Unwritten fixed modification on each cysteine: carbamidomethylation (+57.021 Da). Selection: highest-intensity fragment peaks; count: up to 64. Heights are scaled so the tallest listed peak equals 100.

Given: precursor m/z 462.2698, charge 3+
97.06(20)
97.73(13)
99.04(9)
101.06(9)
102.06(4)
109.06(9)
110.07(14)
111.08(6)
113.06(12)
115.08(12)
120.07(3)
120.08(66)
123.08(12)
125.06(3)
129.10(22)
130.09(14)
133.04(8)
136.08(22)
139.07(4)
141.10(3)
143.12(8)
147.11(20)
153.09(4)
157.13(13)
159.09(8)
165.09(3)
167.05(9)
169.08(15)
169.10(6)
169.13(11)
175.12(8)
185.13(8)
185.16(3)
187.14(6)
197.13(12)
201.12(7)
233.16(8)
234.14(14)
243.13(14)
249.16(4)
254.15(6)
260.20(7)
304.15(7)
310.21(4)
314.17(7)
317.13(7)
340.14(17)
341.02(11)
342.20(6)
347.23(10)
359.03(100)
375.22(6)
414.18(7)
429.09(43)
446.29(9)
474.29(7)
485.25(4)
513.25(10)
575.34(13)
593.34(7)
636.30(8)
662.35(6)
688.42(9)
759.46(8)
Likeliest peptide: VGCPVLALEVLSK
Estimated confidence: probable
Runners-up: none
Modified residues: only the fixed ones | Mass error: +5.8 ppm | Matched intensity: 22% | Cleavages seen: 10 of 12 | Protein match: DmX-like protein 2 (Dmxl2, Q8BPN8) | Position in protein: 1894-1906 | Organism: Mus musculus | Stretches of unproven order: V1-C3
Identified fragments:
Imm-E: 102.06
y2-NH3 2+: 109.06
a2: 129.10
y1-NH3: 130.09
Imm-C(cam): 133.04
y1: 147.11
y2: 234.14
b3: 317.13
y3: 347.23
b4: 414.18
y4: 446.29
a5: 485.25
b5: 513.25
y5: 575.34
y6: 688.42
y7: 759.46

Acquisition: Derived from Mus musculus. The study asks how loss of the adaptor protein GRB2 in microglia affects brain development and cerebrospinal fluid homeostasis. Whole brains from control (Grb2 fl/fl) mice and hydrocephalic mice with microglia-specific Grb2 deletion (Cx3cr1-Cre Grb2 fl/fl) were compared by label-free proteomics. Whole brain lysed in RIPA, reduced, alkylated, chloroform/methanol precipitated, LysC/trypsin digested, C18 desalted; nanoLC (nanoACQUITY C18, 180 min gradient) on Q Exactive Plus, data-dependent top-20 HCD, label-free quantification. Sample details: material: whole brain; genotype: wild type (Grb2 fl/fl control). The digesting enzyme was trypsin. Mass spectrometer Q Exactive Plus, fragmentation HCD.